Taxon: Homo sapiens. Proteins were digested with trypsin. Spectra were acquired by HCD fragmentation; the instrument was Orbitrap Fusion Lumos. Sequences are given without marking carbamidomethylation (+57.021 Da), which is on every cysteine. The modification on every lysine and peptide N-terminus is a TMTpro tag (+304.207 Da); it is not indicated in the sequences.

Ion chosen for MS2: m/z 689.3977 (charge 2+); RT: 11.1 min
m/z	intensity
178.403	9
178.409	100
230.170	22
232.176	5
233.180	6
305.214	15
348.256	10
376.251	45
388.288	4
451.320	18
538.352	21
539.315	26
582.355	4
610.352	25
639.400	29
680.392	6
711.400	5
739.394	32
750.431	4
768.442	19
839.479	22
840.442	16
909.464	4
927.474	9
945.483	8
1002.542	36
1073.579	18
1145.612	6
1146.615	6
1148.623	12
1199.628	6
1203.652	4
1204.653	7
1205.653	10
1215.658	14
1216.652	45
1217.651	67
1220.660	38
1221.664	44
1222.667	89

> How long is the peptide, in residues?
Residues: 7.

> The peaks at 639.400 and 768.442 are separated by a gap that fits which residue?
The step is 129.042; glutamate (E) has residue mass 129.043 and matches it.

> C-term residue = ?
Lysine [K].

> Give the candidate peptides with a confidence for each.
AYAETSK
How sure: 99%

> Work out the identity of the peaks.
376.251,b1
1002.542,y6
739.394,b4
639.400,y3
539.315,b2
610.352,b3
839.479,y5
538.352,y2
768.442,y4
451.320,y1
840.442,b5
305.214,whole tag
348.256,a1
927.474,b6
680.392,parent-H2O++
711.400,a4
750.431,y4-H2O
909.464,b6-H2O
582.355,a3

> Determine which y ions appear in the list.
y1, y2, y3, y4, y5 and y6.